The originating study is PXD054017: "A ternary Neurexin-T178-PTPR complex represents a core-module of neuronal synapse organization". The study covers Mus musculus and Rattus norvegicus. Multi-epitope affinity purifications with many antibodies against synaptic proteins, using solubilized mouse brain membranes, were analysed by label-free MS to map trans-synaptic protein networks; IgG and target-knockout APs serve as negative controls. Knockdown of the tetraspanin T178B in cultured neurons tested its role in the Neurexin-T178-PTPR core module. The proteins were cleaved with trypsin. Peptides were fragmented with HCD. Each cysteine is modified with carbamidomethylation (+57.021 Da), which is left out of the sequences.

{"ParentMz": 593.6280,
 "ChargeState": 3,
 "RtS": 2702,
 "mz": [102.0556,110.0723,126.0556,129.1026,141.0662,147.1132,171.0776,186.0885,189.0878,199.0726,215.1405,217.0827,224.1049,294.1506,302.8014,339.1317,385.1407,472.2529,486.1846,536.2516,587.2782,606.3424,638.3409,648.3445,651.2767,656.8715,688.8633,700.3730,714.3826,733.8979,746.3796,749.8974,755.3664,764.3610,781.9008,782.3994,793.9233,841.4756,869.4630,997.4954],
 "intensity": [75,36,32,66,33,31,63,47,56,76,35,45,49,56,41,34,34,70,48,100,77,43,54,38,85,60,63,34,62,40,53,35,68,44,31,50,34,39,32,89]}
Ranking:
* ESADTLRLELDGGQM(+15.99)K 0.99
PTMs: oxidation on M15 | Chemical formula: C72H123N21O29S | Precursor error: +5.9 ppm | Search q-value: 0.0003 | Precursor neutral mass: 1777.862 Da | Residues the ladder does not order: E1-S2, L6-E9, G12-Q14
Peak assignments: {"y1 +K": 147.1132, "y2 +M(+15.99)": 294.1506, "y5 +GGQ": 536.2516, "y6 +D": 651.2767, "y7 +L": 764.3610, "y11(2+)": 638.3409, "y12(2+) +T": 688.8633, "y13(2+) +D": 746.3796, "y14(2+) +A": 781.9008, "b2 +ES": 217.0827, "y1-18": 129.1026, "y5-64": 472.2529, "y6-64": 587.2782, "y11-64(2+)": 606.3424, "y12-64(2+)": 656.8715, "y13-64(2+)": 714.3826, "y14-64(2+)": 749.8974, "b2-18": 199.0726, "b4-18": 385.1407, "b5-18": 486.1846, "b7-18": 755.3664, "b9-18": 997.4954, "a1": 102.0556, "a2": 189.0878, "GQ internal": 186.0885, "TL internal": 215.1405, "y14(2+) 13C": 782.3994}